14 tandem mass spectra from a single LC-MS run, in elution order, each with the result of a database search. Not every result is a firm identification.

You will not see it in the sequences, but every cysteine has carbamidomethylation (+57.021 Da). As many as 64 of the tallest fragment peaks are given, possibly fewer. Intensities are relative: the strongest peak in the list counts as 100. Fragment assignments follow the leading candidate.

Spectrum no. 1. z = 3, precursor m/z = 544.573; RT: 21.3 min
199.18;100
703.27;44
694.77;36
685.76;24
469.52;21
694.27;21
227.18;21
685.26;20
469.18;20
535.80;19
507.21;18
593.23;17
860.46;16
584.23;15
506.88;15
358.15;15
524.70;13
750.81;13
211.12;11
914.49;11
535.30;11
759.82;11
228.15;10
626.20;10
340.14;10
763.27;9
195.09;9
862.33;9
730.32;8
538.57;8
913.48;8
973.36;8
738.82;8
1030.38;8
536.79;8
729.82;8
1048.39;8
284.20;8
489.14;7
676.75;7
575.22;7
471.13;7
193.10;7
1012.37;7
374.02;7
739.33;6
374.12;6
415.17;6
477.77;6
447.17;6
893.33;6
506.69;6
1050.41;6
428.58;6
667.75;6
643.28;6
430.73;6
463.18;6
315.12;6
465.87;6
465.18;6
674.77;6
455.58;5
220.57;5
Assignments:
489.14 → y4
626.20 → y5
763.27 → y6
862.33 → y7
1048.39 → y9
524.70 → y9++
593.23 → y10++
674.77 → y11++
703.27 → y12++
469.18 → y12+++
759.82 → y13++
506.88 → y13+++
227.18 → b2
284.20 → b3
738.82 → b13++
471.13 → y4-H2O
973.36 → y8-H2O
1030.38 → y9-H2O
584.23 → y10-H2O++
694.27 → y12-H2O++
750.81 → y13-H2O++
729.82 → b13-H2O++
199.18 → a2
538.57 → p-H2O+++
195.09 → internal-HG
358.15 → internal-GYH
415.17 → internal-GYHG
469.52 → y12+++ isotope
507.21 → y13+++ isotope
730.32 → b13-H2O++ isotope
Call: LIGYHGEVHHDGHH, carrying an aluminium ion in place of three protons (+23.958 Da) at an undetermined site
Conf.: 90%
Alternative assignments: none in contention

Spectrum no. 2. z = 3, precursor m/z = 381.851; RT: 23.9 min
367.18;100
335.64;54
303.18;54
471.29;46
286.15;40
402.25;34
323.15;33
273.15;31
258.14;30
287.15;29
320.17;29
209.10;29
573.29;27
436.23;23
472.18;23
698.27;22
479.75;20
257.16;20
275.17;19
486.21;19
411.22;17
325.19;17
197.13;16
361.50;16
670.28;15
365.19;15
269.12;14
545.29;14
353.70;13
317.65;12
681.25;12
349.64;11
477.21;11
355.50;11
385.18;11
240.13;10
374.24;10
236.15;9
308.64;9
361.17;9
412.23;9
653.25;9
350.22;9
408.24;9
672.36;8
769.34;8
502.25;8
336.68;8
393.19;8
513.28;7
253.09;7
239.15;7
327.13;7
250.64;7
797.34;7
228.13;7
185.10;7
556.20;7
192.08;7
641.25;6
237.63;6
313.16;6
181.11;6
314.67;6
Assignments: nothing assigned
Call: no confident match

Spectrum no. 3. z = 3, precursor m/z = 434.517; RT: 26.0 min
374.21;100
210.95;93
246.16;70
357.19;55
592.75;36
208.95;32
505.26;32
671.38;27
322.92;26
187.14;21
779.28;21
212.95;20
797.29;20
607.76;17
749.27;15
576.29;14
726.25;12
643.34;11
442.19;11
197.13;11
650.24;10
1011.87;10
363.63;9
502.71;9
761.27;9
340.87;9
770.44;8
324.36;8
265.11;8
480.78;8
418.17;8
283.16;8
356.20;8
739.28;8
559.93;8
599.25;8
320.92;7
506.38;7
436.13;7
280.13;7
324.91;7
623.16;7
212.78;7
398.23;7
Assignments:
246.16 → y2
374.21 → y3
505.26 → y4
576.29 → y5
607.76 → y11++
726.25 → b7
797.29 → b8
356.20 → y3-H2O
357.19 → y3-NH3
599.25 → y11-NH3++
779.28 → b8-H2O
Call: SSDVSPEAMQAR, carrying an aluminium ion in place of three protons (+23.958 Da) at an undetermined site
Conf.: 40%
Alternative assignments: something unlisted [60%]

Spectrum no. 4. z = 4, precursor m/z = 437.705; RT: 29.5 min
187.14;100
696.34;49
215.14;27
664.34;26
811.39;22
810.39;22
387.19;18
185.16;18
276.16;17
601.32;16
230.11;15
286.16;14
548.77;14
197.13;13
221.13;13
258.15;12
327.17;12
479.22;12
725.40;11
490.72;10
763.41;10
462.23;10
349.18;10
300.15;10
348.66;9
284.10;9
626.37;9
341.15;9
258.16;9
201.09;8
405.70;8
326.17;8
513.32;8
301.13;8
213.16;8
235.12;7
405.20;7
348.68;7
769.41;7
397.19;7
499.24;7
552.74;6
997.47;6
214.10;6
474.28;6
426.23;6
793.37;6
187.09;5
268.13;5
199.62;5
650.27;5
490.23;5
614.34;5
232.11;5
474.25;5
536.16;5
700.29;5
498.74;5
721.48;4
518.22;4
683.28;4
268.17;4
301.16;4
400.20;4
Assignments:
276.16 → y2
405.20 → y3
601.32 → y5
301.16 → y5++
769.41 → y7
230.11 → b3
327.17 → b4
426.23 → b5
650.27 → b7
258.15 → y2-H2O
387.19 → y3-H2O
Call: SAAPVEAEAEPAPVEEK + an aluminium ion in place of three protons (+23.958 Da) (site open)
Conf.: 90%
Alternative assignments: none in contention

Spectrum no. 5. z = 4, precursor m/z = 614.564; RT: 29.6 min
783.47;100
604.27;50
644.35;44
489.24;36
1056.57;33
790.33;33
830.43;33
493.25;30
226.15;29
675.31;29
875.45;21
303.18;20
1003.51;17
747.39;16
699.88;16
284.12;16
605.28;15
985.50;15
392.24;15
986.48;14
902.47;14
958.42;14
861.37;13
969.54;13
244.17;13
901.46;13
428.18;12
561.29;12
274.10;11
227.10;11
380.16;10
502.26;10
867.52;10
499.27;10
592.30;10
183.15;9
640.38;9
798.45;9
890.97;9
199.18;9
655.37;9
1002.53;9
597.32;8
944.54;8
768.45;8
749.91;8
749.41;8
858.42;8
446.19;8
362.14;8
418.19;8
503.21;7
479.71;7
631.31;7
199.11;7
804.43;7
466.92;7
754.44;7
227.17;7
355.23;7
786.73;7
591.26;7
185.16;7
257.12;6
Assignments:
303.18 → y2
489.24 → y4
604.27 → y5
675.31 → y6
790.33 → y7
861.37 → y8
958.42 → y9
479.71 → y9++
655.37 → b6
754.44 → b7
867.52 → b8
749.41 → b13++
890.97 → b16++
1003.51 → b19-H2O++
284.12 → internal-PAD
503.21 → internal-PEFE
749.91 → b13++ isotope
Call: VPIAHHVIKPEFEPADAN(deam)GEQR
Conf.: 90%
Alternative assignments: none in contention
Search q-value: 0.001

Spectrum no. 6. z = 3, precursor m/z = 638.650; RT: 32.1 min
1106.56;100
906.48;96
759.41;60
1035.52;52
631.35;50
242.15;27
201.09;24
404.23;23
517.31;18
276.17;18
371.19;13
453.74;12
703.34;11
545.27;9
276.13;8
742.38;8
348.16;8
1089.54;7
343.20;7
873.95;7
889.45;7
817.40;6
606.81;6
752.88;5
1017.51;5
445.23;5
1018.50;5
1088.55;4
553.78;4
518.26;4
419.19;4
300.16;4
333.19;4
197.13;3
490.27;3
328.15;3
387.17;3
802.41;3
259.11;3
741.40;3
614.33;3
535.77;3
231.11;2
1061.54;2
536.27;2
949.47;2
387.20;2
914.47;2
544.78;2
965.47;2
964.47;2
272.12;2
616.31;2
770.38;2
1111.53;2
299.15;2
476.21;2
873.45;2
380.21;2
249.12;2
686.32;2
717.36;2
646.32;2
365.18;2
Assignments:
333.19 → y3
545.27 → y5
616.31 → y6
703.34 → y7
802.41 → y8
949.47 → y9
964.47 → b8
1111.53 → b9
686.32 → y7-NH3
965.47 → b8 isotope
Call: KHPNQDMLFVSAPDTGR picked at isotope +1
Conf.: 85%
Alternative assignments: something unlisted [15%]
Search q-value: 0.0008

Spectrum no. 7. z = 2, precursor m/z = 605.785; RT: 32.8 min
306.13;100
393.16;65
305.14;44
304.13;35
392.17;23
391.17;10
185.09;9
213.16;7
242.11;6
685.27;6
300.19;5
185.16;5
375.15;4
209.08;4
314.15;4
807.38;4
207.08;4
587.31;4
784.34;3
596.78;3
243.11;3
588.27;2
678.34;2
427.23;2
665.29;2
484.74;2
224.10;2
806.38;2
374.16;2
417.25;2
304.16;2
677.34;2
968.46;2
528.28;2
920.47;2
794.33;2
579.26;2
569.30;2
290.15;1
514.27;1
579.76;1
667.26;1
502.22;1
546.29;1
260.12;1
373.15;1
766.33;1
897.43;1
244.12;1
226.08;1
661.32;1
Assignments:
304.16 → y2
417.25 → y3
546.29 → y4
685.27 → y5
784.34 → y6
897.43 → y7
968.46 → y8
484.74 → y8++
243.11 → b2
314.15 → b3
427.23 → b4
665.29 → b6
794.33 → b7
528.28 → y4-H2O
667.26 → y5-H2O
766.33 → y6-H2O
226.08 → b2-NH3
596.78 → p-H2O++
Call: NQAIVDEIER, carrying an aluminium ion in place of three protons (+23.958 Da) at an undetermined site
Conf.: 40%
Alternative assignments: something unlisted [60%]

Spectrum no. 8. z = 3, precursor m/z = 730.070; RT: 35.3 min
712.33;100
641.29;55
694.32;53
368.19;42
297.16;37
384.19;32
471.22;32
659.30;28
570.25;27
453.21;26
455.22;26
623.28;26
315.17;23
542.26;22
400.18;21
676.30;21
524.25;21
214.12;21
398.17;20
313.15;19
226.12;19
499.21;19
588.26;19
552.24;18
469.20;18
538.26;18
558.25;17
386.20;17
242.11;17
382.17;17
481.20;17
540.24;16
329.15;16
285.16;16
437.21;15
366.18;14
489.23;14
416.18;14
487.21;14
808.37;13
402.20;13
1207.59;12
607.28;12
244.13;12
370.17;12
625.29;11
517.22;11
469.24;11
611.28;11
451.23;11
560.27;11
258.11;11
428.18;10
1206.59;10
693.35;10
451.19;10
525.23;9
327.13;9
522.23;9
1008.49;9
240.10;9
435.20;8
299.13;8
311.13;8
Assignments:
693.35 → y5
808.37 → y6
1008.49 → y8
1206.59 → y10
1207.59 → y10 isotope
Call: KLQQLKELPTTVDFAHYR picked at isotope +1
Conf.: 60%
Alternative assignments: something unlisted [40%]

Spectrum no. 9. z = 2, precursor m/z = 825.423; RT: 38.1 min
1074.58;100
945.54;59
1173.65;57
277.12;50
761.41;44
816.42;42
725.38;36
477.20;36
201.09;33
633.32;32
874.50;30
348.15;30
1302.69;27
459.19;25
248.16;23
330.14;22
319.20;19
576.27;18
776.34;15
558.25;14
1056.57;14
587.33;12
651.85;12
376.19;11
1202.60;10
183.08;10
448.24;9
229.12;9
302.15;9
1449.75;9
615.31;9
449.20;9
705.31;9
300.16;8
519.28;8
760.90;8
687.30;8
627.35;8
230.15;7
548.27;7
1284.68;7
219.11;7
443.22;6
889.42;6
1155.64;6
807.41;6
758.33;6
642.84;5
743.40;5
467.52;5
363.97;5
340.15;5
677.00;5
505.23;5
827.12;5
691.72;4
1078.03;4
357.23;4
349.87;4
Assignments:
248.16 → y2
319.20 → y3
448.24 → y4
519.28 → y5
633.32 → y6
761.41 → y7
874.50 → y8
945.54 → y9
1074.58 → y10
1173.65 → y11
587.33 → y11++
1302.69 → y12
651.85 → y12++
1449.75 → y13
725.38 → y13++
760.90 → y14++
201.09 → b2
348.15 → b3
477.20 → b4
576.27 → b5
705.31 → b6
776.34 → b7
889.42 → b8
1202.60 → b11
230.15 → y2-H2O
615.31 → y6-H2O
743.40 → y7-H2O
1056.57 → y10-H2O
1155.64 → y11-H2O
1284.68 → y12-H2O
642.84 → y12-H2O++
183.08 → b2-H2O
330.14 → b3-H2O
459.19 → b4-H2O
558.25 → b5-H2O
687.30 → b6-H2O
758.33 → b7-H2O
449.20 → a4
548.27 → a5
816.42 → p-H2O++
219.11 → internal-AF
229.12 → internal-EV
277.12 → internal-FE
300.16 → internal-VEA
376.19 → internal-FEV
443.22 → internal-KNAE
505.23 → internal-FEVE
Call: EAFEVEAIKNAEATK
Conf.: 99%
Alternative assignments: none in contention
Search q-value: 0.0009

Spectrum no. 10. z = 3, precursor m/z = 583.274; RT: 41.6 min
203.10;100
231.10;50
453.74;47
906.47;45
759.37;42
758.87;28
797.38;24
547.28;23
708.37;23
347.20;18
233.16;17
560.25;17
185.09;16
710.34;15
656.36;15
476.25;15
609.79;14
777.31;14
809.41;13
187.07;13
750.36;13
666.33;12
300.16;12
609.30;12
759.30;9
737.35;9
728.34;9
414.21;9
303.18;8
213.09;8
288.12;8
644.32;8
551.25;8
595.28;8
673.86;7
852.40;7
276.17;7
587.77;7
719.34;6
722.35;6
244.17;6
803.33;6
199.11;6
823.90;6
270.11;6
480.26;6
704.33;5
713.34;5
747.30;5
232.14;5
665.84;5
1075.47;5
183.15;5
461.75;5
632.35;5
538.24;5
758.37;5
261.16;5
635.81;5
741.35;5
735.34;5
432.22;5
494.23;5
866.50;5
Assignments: nothing assigned
Call: unidentified

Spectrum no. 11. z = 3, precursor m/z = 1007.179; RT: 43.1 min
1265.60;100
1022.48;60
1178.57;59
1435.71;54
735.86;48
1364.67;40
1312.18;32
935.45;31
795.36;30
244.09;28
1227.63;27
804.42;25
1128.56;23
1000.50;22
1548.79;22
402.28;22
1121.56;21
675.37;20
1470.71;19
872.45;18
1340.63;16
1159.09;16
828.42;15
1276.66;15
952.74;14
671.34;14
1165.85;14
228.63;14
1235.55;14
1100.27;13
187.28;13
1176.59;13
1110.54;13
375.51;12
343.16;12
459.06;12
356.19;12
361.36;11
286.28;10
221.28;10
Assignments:
402.28 → y3
675.37 → y6
804.42 → y7
935.45 → y8
1022.48 → y9
1121.56 → y10
1178.57 → y11
1265.60 → y12
1364.67 → y13
1435.71 → y14
1548.79 → y15
872.45 → b7
1000.50 → b8
1128.56 → b9
1227.63 → b10
671.34 → b11++
1470.71 → b12
735.86 → b12++
1110.54 → b9-H2O
244.09 → internal-NE
343.16 → internal-VNE
356.19 → internal-QQV
Call: KLVDETWQQVNEIAVSGVSMESADKVR picked at isotope +1
Conf.: 99%
Alternative assignments: none in contention
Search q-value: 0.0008

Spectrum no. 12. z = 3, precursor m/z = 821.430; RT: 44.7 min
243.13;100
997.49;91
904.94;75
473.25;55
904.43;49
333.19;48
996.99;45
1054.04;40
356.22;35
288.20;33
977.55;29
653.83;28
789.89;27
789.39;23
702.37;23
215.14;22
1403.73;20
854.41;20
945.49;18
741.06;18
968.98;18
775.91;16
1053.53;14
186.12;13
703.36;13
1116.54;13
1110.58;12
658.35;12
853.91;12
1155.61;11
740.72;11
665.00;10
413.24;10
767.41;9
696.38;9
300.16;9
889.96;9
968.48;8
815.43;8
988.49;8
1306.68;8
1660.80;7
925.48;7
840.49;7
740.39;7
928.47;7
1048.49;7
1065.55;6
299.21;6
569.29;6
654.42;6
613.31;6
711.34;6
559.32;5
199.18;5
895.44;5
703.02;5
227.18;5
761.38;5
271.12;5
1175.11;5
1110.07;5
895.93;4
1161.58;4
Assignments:
333.19 → y3
658.35 → y6
945.49 → y8
473.25 → y8++
653.83 → y11++
711.34 → y12++
789.39 → y14++
853.91 → y15++
904.43 → y16++
968.48 → y17++
996.99 → y18++
1053.53 → y19++
1110.07 → y20++
740.39 → y20+++
243.13 → b2
356.22 → b3
654.42 → b6
1155.61 → b11
928.47 → y8-NH3
895.93 → y16-NH3++
988.49 → y18-NH3++
215.14 → a2
186.12 → internal-GK
199.18 → internal-IL-CO
227.18 → internal-IL
299.21 → internal-LGK
300.16 → internal-LDA
413.24 → internal-EILG
740.72 → y20+++ isotope
741.06 → y20+++ 2nd isotope
789.89 → y14++ isotope
854.41 → y15++ isotope
904.94 → y16++ isotope
968.98 → y17++ isotope
997.49 → y18++ isotope
1054.04 → y19++ isotope
1110.58 → y20++ isotope
Call: LEILGKTEGVDVFDMRPLDASR picked at isotope +1
Conf.: 99%
Alternative assignments: none in contention
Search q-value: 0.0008

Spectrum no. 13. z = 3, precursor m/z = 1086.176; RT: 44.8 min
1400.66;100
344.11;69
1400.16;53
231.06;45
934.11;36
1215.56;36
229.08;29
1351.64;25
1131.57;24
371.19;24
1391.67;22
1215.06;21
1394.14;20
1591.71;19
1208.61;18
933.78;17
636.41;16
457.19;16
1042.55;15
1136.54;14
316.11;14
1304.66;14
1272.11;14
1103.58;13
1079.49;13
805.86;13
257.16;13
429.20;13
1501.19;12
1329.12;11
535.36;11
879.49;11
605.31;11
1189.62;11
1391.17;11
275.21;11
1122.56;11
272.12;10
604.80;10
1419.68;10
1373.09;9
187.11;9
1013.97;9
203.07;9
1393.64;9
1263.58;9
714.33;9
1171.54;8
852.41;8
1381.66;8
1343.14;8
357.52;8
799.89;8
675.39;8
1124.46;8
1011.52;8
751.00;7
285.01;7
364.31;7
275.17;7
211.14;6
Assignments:
275.17 → y2
852.41 → y7
1122.56 → y9
799.89 → y13++
1136.54 → y19++
1215.56 → y21++
1272.11 → y22++
1394.14 → y24++
1501.19 → y26++
371.19 → b4
714.33 → b7
1391.67 → b25++
257.16 → y2-H2O
1013.97 → y17-H2O++
1263.58 → y22-NH3++
Call: VGVDVEDISAINTDN(deam)DTFLDRNFTEAEQK
Conf.: 40%
Alternative assignments: VGVDVEDISAIN(deam)TDNDTFLDRNFTEAEQK [30%]; something unlisted [30%]
The peaks do not settle the modification site.

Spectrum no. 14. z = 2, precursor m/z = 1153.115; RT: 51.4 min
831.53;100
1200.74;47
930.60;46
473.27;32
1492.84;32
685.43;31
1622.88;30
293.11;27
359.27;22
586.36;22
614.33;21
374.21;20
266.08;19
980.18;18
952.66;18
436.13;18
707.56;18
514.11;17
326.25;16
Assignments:
359.27 → y3
831.53 → y7
930.60 → y8
1200.74 → y11
1492.84 → y13
293.11 → internal-YE
326.25 → internal-LVI
374.21 → internal-PYL
473.27 → internal-VPYL
586.36 → internal-PYLVI
685.43 → internal-PYLVIV
Call: VYSGLYEYEGNVVPYLVIVK picked at isotope +1
Conf.: 90%
Alternative assignments: none in contention
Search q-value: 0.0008

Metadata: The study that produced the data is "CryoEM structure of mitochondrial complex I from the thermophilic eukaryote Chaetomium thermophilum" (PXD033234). The sample derives from Thermochaetoides thermophila. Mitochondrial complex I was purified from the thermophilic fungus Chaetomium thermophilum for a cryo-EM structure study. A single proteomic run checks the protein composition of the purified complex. Purified complex I reduced with TCEP, alkylated with IAA, digested on S-Trap, C18 desalted; nanoLC on 50 cm C18 column, 45 min gradient, Orbitrap Fusion Lumos data-dependent HCD. Experimental condition: material: purified mitochondrial complex I. Enzyme used for proteolysis: trypsin. Instrument used: Orbitrap Fusion Lumos. Fragmentation used: HCD.